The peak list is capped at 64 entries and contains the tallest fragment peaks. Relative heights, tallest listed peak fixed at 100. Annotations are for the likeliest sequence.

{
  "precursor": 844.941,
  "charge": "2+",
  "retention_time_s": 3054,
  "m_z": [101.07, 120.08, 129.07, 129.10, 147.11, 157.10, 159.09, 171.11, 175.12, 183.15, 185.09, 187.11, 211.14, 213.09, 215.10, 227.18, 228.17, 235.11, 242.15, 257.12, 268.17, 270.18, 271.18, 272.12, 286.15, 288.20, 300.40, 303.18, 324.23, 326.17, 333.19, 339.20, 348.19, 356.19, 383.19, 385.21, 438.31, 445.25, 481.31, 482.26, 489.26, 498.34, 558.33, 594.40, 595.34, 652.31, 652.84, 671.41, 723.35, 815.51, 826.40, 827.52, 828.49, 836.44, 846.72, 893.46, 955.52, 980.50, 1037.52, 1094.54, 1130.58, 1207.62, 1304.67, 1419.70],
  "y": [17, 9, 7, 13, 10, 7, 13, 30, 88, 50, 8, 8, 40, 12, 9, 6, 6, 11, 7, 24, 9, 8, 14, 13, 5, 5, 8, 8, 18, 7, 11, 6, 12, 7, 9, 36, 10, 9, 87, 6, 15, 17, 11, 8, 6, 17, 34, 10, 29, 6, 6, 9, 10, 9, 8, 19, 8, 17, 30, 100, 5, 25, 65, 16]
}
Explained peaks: 1094.54 [y10], 175.12 [y1], 1304.67 [y12], 183.15 [internal PL-CO], 211.14 [internal PL], 385.21 [b4], 652.84 [y12++], 171.11 [b2], 1037.52 [y9], 723.35 [y5], 1207.62 [y11], 893.46 [y7], 101.07 [imm(Q)], 652.31 [y4], 980.50 [y8], 1419.70 [y13], 489.26 [y3], 159.09 [imm(W)], 272.12 [internal GVD], 129.10 [internal GV-CO], 348.19 [internal IAY], 213.09 [internal DP], 235.11 [internal AY], 268.17 [internal PLG], 836.44 [y6], 383.19 [internal DPLG], 215.10 [internal VD], 187.11 [internal VD-CO], 185.09 [internal DP-CO], 303.18 [y2], 270.18 [b3], 326.17 [internal DPL], 157.10 [internal GV], 242.15 [internal GIA], 595.34 [b6], 482.26 [b5]
Peptide candidates: {"LGVDPLGGSGIAYWQR": "firm"}
Mods: none | Chemical formula: C77H117N21O22 | Calculated mass: 1687.8682 Da | Backbone bonds with an ion: 14 of 15 | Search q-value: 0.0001 | Neutral mass: 1687.867 Da

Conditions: Proteolysis: trypsin. The mass spectrometer used for acquisition was Q Exactive HF.